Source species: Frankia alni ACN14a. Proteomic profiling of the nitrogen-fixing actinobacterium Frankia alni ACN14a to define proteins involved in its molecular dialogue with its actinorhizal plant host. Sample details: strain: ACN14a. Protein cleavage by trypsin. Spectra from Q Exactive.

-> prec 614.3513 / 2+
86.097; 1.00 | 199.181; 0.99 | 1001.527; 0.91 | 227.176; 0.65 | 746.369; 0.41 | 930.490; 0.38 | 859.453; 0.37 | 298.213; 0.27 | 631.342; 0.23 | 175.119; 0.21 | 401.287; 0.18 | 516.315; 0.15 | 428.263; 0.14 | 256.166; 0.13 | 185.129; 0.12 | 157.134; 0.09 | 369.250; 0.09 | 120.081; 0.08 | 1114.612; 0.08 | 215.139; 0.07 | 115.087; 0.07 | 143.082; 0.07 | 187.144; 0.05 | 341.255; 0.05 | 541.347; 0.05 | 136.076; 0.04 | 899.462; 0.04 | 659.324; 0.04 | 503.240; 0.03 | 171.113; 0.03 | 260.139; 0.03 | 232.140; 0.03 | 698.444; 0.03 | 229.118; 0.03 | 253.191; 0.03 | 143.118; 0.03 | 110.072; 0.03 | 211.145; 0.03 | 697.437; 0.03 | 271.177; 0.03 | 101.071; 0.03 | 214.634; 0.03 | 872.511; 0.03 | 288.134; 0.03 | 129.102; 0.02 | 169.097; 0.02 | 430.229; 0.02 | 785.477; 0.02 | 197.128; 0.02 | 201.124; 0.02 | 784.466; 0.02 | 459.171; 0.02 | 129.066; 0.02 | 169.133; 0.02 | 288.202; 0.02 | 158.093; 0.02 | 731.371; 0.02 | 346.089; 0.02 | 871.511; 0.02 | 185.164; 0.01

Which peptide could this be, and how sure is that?
LLAALDDDLLR
Confidence: 99%

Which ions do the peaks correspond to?
Imm-L/I 86.097, int(AA-CO) 115.087, int(AA) 143.082, int(LA-CO) 157.134, y1-NH3+ 158.093, y1+ 175.119, int(LA) 185.129, a2+ 199.181, int(LD-CO) 201.124, b2+ 227.176, int(LD) 229.118, int(LAA) 256.166, y2-NH3+ 271.177, y2+ 288.202, b3+ 298.213, a4+ 341.255, int(DDD) 346.089, b4+ 369.250, y3+ 401.287, y7++ 430.229, int(LDDD) 459.171, y4+ 516.315, y5+ 631.342, y6+ 746.369, y7+ 859.453, y8+ 930.490, y9+ 1001.527, y10+ 1114.612

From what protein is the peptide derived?
Methyltransferase type 11 domain-containing protein (FRAAL5546, Q0RED1), residues 213 to 223.

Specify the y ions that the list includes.
y1, y2, y3, y4, y5, y6, y7, y8, y9 and y10.

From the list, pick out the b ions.
b2, b3 and b4.

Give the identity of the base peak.
The identity of the m/z 86.097 peak is Imm-L/I: the immonium ion of leucine or isoleucine.